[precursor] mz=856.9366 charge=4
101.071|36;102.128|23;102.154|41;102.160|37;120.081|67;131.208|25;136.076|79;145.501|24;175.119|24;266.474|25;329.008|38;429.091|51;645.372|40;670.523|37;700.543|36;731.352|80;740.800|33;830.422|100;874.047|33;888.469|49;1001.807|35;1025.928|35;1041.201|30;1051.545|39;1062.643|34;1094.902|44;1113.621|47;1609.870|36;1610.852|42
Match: [TMT6plex]-DGDDVVILGVFQGVGDPGYLQYQDAANTLR
Probability correct: 60%
Not ruled out: nothing close
Precursor neutral mass: 3423.717 Da
Interpreted peaks: 175.119 y1, 645.372 y6, 888.469 y8, 1051.545 y9, 731.352 b5, 830.422 b6, 1113.621 b9, 101.071 Imm-Q, 120.081 Imm-F, 136.076 Imm-Y

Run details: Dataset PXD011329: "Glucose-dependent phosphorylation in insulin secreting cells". Sample: Rattus norvegicus. Sample conditions: strain: INS-1E; material: cell lysate; medium: Krebs-Ringer bicarbonate HEPES buffer; multiplexed conditions: high glucose 16.7 mM and low glucose 2.5 mM at 5, 30 and 60 min. The peptides result from digestion with trypsin. Measurements were performed with LTQ Orbitrap Elite as the instrument.